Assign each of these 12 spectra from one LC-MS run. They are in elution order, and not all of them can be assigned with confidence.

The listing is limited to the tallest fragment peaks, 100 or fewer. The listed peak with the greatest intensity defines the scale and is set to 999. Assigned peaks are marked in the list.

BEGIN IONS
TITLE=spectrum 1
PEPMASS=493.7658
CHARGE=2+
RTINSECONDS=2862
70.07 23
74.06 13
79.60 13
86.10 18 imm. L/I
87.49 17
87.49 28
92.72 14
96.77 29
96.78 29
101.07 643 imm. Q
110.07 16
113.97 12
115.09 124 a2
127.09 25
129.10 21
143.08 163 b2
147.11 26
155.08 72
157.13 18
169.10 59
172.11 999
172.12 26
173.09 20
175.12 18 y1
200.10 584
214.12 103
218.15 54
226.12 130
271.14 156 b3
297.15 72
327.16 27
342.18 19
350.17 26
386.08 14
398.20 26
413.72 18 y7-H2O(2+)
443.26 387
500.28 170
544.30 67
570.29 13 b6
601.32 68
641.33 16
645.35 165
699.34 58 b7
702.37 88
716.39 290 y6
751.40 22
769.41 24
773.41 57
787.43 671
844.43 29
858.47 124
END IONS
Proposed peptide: AAQIADELR
Reliability: long shot, 30%
Other contenders: AAQAIDELR (long shot, 5%)

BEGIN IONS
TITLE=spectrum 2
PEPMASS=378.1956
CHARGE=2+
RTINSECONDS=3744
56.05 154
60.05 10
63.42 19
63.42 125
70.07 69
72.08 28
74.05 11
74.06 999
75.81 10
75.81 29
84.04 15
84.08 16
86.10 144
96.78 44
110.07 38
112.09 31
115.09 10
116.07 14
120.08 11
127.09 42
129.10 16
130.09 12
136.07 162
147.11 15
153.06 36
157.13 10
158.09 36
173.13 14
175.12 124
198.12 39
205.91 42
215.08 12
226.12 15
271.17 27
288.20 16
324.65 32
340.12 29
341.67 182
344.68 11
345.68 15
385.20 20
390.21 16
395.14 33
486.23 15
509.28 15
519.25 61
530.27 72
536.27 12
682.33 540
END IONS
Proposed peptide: no reliable match

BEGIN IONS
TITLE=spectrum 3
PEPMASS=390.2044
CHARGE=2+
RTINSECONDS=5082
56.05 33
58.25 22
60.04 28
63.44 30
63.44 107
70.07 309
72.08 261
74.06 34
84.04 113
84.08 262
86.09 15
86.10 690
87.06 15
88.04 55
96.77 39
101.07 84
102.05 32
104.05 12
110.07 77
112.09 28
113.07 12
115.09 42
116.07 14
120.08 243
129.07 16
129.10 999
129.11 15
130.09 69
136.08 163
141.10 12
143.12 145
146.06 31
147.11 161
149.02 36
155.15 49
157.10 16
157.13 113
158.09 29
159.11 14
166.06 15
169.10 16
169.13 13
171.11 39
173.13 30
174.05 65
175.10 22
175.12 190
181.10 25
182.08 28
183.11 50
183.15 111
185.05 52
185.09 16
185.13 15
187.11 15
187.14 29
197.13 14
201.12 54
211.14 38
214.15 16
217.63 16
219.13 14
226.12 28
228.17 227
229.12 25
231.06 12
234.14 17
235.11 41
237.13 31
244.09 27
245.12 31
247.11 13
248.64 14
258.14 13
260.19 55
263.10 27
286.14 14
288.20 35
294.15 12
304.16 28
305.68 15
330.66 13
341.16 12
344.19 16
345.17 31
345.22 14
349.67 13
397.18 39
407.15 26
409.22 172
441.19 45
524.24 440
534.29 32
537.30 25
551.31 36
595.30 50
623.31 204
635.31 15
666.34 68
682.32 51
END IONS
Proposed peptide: no peptide assigned

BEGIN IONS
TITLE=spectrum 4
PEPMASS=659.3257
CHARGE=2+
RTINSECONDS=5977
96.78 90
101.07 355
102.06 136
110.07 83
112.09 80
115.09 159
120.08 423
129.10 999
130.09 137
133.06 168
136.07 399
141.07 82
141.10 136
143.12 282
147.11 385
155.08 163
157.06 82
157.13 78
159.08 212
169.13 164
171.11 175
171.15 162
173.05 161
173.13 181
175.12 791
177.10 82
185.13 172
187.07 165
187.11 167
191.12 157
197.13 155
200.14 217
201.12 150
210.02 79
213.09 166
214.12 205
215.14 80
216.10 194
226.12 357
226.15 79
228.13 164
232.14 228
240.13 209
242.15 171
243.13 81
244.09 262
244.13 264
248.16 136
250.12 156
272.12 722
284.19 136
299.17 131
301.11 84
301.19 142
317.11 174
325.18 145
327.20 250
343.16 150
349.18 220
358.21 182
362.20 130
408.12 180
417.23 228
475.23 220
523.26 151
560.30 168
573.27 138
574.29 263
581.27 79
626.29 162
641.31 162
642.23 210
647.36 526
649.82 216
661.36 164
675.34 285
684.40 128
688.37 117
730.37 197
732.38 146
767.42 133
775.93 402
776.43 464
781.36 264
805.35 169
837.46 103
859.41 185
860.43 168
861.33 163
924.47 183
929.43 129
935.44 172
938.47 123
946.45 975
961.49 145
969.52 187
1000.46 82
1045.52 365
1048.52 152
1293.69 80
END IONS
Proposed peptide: unidentified

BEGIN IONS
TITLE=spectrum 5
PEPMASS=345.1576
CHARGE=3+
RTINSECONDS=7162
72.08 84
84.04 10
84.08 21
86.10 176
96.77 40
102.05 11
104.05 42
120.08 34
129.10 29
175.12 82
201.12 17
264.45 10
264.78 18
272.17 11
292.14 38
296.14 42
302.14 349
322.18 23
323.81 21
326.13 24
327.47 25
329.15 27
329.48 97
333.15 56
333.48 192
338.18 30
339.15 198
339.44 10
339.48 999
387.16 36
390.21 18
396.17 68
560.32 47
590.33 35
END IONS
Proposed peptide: no confident match

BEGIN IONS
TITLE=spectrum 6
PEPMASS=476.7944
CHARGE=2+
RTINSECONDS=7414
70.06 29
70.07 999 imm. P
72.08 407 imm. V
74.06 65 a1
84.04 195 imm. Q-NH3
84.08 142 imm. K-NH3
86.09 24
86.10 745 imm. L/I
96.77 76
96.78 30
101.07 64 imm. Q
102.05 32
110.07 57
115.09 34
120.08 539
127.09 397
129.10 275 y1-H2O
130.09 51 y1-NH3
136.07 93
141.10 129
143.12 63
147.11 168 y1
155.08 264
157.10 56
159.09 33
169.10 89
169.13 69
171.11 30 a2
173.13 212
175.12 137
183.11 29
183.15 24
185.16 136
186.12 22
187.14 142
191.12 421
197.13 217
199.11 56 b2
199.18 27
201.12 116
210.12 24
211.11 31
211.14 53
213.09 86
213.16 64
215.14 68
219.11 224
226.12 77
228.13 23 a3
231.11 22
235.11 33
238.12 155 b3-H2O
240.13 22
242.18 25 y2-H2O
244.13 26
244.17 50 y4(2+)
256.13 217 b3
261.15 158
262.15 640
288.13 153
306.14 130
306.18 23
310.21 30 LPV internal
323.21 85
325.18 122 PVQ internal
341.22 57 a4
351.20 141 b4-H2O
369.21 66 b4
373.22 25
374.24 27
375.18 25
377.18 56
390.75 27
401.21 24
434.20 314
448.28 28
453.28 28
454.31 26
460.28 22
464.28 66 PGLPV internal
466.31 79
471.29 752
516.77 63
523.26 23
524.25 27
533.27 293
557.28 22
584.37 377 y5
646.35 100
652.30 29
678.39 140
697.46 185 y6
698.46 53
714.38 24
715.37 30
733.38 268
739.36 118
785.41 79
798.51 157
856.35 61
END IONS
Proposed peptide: TPGLPVQIK
Reliability: long shot, 15%
Other contenders: TPLGPVQIK (long shot, 10%)

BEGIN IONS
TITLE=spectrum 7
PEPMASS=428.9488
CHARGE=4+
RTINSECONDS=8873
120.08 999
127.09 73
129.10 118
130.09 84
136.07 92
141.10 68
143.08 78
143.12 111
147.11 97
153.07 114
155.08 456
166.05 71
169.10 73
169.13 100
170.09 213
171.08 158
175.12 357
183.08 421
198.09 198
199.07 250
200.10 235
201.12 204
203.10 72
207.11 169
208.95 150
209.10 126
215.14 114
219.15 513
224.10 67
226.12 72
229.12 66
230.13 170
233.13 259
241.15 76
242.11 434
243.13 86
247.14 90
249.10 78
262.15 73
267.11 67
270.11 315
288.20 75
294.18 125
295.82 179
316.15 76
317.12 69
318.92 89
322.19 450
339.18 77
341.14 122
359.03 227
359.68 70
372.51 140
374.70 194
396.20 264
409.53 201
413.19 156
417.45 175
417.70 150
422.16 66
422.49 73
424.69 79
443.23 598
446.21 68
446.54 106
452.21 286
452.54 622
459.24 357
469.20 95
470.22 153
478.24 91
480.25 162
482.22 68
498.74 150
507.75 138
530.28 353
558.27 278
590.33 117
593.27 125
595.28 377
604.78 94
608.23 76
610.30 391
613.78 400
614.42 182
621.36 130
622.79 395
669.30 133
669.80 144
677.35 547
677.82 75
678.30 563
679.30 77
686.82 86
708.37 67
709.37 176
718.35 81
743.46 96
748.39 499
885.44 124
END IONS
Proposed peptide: unidentified

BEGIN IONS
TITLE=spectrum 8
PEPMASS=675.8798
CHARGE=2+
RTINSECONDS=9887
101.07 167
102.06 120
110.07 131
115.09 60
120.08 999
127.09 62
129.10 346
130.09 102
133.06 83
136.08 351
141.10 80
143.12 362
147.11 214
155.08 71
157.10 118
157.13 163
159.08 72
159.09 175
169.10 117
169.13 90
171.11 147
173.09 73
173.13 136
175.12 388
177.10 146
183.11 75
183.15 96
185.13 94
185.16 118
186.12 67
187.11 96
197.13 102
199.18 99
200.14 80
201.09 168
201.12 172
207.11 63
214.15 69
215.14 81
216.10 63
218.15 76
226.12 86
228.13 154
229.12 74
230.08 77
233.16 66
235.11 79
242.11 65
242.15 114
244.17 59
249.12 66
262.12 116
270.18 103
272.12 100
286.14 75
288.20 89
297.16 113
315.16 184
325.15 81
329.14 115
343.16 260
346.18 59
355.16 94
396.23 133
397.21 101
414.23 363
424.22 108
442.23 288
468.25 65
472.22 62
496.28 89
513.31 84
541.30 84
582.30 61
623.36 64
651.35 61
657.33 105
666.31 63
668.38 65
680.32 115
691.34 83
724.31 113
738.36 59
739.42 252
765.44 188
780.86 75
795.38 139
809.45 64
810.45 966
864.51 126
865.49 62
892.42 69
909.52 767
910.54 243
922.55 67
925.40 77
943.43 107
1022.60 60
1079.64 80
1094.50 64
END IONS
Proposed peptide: unknown

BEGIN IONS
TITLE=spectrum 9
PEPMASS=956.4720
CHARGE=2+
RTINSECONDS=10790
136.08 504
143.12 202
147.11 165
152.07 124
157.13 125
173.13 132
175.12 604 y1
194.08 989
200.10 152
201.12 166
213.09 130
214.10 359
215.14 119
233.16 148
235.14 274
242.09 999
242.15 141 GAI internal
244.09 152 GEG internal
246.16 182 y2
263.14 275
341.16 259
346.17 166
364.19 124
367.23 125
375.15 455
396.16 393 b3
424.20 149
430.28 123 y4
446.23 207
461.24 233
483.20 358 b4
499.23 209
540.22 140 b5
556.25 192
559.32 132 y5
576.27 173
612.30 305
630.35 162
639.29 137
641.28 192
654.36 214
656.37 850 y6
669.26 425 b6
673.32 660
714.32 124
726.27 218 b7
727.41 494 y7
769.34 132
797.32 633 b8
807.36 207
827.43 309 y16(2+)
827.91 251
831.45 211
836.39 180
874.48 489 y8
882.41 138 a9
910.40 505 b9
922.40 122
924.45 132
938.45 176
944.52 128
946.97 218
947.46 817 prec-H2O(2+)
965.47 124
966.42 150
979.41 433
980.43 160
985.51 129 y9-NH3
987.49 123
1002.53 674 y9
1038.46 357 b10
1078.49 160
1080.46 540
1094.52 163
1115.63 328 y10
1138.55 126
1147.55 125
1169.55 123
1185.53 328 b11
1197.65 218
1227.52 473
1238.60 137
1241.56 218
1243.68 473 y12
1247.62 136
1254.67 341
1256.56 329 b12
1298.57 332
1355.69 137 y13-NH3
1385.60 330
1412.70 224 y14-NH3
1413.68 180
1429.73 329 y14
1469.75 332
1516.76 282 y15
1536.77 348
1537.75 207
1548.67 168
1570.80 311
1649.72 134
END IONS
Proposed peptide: (-17.03)-QFHSGEGAIQFAPEAIAR
Reliability: near certain, 99%

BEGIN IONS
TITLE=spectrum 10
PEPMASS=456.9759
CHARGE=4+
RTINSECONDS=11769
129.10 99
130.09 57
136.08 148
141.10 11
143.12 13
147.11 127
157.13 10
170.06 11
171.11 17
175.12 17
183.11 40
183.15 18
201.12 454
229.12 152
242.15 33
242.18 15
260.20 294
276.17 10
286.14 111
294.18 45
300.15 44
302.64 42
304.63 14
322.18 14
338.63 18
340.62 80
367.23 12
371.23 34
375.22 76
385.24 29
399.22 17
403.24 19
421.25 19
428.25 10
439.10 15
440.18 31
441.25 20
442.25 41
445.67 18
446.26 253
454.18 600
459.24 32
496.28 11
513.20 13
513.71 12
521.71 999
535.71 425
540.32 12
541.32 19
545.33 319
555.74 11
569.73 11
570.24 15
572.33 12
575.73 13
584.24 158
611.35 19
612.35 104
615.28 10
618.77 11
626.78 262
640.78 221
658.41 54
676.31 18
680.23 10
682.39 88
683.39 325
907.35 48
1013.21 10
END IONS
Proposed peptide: no reliable match

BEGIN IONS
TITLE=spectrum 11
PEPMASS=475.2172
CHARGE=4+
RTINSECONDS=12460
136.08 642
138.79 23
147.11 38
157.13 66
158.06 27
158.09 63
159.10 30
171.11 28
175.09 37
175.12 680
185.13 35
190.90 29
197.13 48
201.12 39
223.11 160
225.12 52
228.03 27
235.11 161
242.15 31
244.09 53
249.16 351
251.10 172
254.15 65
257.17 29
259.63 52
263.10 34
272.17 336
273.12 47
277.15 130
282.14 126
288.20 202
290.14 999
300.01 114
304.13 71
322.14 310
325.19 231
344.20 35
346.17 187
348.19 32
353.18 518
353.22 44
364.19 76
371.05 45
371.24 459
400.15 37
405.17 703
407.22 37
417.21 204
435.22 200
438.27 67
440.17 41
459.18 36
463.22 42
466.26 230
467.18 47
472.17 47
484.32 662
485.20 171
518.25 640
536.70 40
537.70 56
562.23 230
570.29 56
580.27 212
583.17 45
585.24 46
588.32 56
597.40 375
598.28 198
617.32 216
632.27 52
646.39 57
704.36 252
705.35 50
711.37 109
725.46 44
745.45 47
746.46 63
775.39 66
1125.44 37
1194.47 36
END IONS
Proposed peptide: unknown

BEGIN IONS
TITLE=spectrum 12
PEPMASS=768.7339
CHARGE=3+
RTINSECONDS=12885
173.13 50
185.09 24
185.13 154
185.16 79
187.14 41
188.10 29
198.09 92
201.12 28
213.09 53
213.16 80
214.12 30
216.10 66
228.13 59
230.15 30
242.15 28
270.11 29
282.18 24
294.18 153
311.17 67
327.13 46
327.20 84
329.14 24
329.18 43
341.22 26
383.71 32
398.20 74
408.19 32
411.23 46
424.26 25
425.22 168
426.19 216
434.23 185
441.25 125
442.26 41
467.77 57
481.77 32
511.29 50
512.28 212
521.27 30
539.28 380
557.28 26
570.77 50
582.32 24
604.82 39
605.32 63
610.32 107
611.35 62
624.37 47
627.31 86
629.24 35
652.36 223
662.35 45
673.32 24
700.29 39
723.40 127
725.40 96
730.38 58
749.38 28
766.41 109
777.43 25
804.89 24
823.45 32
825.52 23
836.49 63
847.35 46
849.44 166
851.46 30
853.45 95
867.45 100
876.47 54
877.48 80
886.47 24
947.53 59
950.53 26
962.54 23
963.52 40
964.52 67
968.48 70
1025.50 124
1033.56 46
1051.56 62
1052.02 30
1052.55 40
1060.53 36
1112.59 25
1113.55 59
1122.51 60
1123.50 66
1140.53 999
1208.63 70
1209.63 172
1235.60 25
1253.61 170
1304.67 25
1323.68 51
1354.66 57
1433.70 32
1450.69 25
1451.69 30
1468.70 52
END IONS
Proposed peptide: not identified

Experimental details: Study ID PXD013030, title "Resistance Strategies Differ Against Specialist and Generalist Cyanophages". Conditions of this sample: organism: Synechococcus; treatment: cyanophage infection. The peptides result from digestion with trypsin. Spectra were acquired by HCD fragmentation; the instrument was Q Exactive.